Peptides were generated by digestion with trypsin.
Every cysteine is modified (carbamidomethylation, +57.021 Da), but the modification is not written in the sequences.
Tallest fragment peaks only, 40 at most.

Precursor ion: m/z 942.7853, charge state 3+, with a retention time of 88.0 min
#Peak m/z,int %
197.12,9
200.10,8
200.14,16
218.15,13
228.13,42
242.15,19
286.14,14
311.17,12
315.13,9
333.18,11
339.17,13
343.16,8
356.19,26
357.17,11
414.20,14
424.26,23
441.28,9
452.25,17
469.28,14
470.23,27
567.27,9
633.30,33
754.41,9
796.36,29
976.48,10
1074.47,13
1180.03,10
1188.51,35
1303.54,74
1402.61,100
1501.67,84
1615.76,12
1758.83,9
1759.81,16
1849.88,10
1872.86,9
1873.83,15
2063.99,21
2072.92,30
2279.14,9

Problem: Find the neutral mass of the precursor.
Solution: Mass (neutral) 2825.334 Da, computed as (m/z − 1.00728) × 3.

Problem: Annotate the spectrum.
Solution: 1402.61 is y11, 1501.67 is y12, 1303.54 is y10, 228.13 is int LN, 1188.51 is y9, 633.30 is y5, 2072.92 is y18, 796.36 is y6, 470.23 is y4, 356.19 is b4, 242.15 is b3, 452.25 is b5-NH3, 200.14 is y2-H2O, 1873.83 is y16, 286.14 is int DAV, 414.20 is int NIDA, 469.28 is b5, 1074.47 is y8, 339.17 is b4-NH3, 218.15 is y2, 333.18 is y3, 357.17 is int DAVA, 315.13 is int AQD, 441.28 is a5, 567.27 is b6-NH3, 754.41 is b8, 343.16 is int NID, 200.10 is int AQ

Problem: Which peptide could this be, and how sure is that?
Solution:
- GALNIDAVAQDGSIVVDNMFYYHDAK 0.99

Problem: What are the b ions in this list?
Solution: b3, b4, b5 and b8.

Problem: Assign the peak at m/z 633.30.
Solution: Ion y5 is the peak at m/z 633.30: the last 5 residues (YHDAK), charge 1+.

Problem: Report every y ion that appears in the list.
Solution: y2, y3, y4, y5, y6, y8, y9, y10, y11, y12, y16 and y18.